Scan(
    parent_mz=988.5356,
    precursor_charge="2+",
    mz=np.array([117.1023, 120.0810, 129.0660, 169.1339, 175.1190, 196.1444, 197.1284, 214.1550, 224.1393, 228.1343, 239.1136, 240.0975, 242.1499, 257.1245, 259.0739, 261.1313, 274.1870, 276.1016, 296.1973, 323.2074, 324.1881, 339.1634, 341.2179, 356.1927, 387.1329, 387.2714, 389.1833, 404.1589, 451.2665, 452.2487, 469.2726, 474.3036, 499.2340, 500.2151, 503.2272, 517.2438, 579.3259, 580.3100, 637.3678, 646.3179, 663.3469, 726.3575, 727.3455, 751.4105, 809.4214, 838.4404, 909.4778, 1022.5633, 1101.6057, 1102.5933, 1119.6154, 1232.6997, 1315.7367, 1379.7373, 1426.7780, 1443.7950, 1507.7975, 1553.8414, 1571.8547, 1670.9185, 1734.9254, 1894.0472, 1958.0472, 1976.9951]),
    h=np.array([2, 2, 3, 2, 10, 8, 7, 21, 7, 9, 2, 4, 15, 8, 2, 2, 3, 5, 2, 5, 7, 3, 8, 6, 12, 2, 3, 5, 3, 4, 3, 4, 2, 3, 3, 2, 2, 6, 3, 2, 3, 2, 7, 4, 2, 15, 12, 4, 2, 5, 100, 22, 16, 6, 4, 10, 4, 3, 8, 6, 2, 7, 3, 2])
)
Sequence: QIVQQM(ox)LPLASNYSIVR 0.99
Modified residues: oxidation on M6 | Theoretical neutral mass: 1975.0561 Da | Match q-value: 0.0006 | Order taken from the database: Q1-I2
Identified fragments: 1119.62 y10; 1232.70 y11; 214.16 a2; 1315.74 y12-CH4SO; 242.15 b2; 838.44 y7; 909.48 y8; 1443.80 y13-CH4SO; 175.12 y1; 228.13 int VQ; 341.22 b3; 1571.85 y14-CH4SO; 257.12 int QQ; 224.14 b2-H2O; 727.35 b6-NH3; 324.19 b3-NH3; 1379.74 y12; 1670.92 y15-CH4SO; 580.31 b5-NH3; 356.19 int VQQ; 323.21 b3-H2O; 276.10 int QM(ox); 1102.59 y10-NH3; 404.16 int QQM(ox); 452.25 b4-NH3; 1507.80 y13; 751.41 y6; 1022.56 y9; 474.30 y4; 274.19 y2; 451.27 b4-H2O; 503.23 int VQQM(ox); 469.27 b4; 389.18 int QM(ox)L; 637.37 y5; 579.33 b5-H2O; 809.42 y14-H2O 2+; 517.24 int QQM(ox)L; 1101.61 y10-H2O; 387.27 y3; 646.32 int PLASNY; 1734.93 y15; 726.36 b6-H2O

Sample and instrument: Species listed for the study: Spodoptera frugiperda and Trichoplusia ni. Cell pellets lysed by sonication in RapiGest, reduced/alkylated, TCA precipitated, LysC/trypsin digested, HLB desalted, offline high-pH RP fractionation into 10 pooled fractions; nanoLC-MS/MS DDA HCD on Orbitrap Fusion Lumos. Conditions of this sample: strain: Sf21; material: cells; extract: tryptic peptides, high pH reversed-phase prefractionated; method: MaxQuant Andromeda peak list, HCD FTMS. Peptides were produced with trypsin as the protease. Note that fragments of known charge are reported as if singly charged.